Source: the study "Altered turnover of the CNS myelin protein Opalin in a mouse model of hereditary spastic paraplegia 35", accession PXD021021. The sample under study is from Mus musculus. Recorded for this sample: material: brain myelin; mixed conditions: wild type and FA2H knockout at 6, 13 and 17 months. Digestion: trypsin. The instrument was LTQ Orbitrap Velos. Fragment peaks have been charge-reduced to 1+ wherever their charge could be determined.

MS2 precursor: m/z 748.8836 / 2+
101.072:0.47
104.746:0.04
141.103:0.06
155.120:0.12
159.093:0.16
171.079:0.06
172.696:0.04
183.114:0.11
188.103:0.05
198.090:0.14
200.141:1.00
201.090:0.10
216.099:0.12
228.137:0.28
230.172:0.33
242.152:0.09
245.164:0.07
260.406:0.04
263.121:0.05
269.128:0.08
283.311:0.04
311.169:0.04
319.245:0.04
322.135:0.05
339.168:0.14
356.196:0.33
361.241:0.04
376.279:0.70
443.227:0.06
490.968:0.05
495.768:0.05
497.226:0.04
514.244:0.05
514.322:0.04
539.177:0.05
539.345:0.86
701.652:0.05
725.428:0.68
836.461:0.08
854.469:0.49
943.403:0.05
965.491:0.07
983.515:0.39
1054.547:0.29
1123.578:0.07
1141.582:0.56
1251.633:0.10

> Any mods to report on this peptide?
Yes. To be listed: a TMT 6/10/11-plex tag on K10.

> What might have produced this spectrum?
NLQSAEEWYK(tmt) [0.99]

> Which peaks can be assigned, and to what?
mz,ion
101.072,immonium Q
159.093,immonium W
188.103,QS-CO internal
198.090,QS-H2O internal
200.141,a(2)
201.090,AE internal
216.099,QS internal
228.137,b(2)
230.172,tag ion
242.152,LQ internal
339.168,b(3)-NH3
356.196,b(3)
376.279,y(1)
443.227,b(4)
539.345,y(2)
725.428,y(3)
836.461,y(4)-H2O
854.469,y(4)
965.491,y(5)-H2O
983.515,y(5)
1054.547,y(6)
1123.578,y(7)-H2O
1141.582,y(7)
1251.633,y(8)-H2O

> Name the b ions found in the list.
b2, b3 and b4.

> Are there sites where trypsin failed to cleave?
There are none.

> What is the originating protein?
Alpha-internexin (Ina, P46660), residues 279 to 288.